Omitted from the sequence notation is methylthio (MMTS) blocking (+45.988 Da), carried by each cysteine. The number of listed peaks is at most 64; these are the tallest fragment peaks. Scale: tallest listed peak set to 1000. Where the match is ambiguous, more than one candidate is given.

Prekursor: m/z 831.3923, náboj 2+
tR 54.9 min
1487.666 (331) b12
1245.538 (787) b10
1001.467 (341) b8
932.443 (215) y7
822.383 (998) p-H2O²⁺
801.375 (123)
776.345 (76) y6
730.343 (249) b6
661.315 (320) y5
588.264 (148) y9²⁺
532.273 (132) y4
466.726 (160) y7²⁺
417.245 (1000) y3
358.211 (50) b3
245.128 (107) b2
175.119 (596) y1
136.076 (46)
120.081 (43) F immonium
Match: FPIEQDRDEDLER (99%)
Modified residues: none
Molecular formula: C70H108N20O27
Theoretical neutral mass: 1660.7693 Da
Mass error: +0.5 ppm
Backbone bonds with an ion: 9 of 12
Observed mass: 1660.770 Da
Order not fixed by the main ion series: F1-P2, Q5-D6, L11-E12

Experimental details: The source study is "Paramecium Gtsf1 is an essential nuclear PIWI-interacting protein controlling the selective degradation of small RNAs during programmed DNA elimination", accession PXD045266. The sample was sourced from Paramecium triaurelia. The sample: strain: 51; material: whole cells; time: about 1.5 h before onset of autogamy; extract: anti-FLAG immunoprecipitation. Digestion was done with trypsin. The instrument in this experiment was LTQ Orbitrap Elite.